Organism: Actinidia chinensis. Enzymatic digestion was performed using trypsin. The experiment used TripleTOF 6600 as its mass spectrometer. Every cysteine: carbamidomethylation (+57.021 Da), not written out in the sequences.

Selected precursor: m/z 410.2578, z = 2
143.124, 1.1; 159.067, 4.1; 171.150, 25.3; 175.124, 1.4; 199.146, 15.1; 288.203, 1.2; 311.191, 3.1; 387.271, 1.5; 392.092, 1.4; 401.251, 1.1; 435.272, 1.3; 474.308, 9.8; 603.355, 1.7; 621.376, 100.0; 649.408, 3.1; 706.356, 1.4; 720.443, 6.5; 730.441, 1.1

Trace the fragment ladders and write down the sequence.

The neutral mass of the precursor (m/z 410.2578, 2+) is 818.501 Da.

Starting from water plus a proton (19.018), the y series reads from the C-terminus:
y2 288.203: +269.185 = maybe L/I + R; order not shown
y3 387.271: +99.068 = V
y4 474.308: +87.037 = S
y5 621.376: +147.068 = F
y6 720.443: +99.067 = V
Whole peptide (MH+) minus the last y ion: 99.07 = V

Partial sequence: VVFSV[gap 269.185].

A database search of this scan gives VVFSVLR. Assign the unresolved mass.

The gap of 269.185 is LR, calculated 269.185.
Whole peptide: calculated 818.501 Da, measured 818.501.

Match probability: 0.99
Fragment assignments: 621.38 is y5, 171.15 is a2, 199.15 is b2, 474.31 is y4, 720.44 is y6, 311.19 is y5++, 603.36 is y5-H2O, 387.27 is y3, 288.20 is y2, 401.25 is precursor-H2O++